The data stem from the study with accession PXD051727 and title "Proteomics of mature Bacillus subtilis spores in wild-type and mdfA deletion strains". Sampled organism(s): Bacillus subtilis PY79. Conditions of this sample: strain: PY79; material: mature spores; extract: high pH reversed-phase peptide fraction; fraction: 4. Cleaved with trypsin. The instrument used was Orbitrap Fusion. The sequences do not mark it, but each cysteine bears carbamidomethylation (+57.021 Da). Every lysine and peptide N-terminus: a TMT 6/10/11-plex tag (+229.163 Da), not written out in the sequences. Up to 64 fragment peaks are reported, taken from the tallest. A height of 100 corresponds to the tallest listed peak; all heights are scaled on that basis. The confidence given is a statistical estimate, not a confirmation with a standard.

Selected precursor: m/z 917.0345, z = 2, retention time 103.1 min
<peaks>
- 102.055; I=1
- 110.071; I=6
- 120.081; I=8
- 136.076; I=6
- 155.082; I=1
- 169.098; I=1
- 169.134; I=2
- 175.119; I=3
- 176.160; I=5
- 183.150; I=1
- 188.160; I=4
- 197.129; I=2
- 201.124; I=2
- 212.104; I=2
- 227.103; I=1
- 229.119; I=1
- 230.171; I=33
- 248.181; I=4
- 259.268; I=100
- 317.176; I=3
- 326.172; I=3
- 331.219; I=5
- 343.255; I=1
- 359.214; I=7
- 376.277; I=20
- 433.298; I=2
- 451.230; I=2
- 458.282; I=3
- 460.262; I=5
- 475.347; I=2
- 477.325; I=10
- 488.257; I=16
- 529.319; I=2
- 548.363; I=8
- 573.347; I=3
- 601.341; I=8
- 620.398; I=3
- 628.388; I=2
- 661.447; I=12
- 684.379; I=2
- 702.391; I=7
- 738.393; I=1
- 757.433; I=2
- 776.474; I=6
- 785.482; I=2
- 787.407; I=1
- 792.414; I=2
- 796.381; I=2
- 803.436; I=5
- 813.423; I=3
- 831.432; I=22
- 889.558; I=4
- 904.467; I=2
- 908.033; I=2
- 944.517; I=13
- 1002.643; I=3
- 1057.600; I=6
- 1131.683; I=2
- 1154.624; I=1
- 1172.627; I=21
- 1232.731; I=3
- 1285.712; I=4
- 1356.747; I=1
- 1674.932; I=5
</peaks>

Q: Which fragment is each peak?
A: 230.171 -> cleaved tag, 831.432 -> b5, 1172.627 -> b8, 376.277 -> y1, 488.257 -> b2, 944.517 -> b6, 661.447 -> y4, 477.325 -> y2, 601.341 -> b3, 548.363 -> y3, 359.214 -> b1, 702.391 -> b4, 1057.600 -> b7, 776.474 -> y5, 331.219 -> a1, 803.436 -> a5, 460.262 -> a2, 1285.712 -> b9, 889.558 -> y6, 1232.731 -> y9, 573.347 -> a3, 1002.643 -> y7, 813.423 -> b5-H2O, 1131.683 -> y8, 908.033 -> precursor-H2O++, 201.124 -> LD-CO internal, 684.379 -> b4-H2O, 1154.624 -> b8-H2O, 229.119 -> LD internal, 1356.747 -> b10, 102.055 -> imm(E)

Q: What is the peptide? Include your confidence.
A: EELTELLDLATK
Assignment confidence: near certain, 99%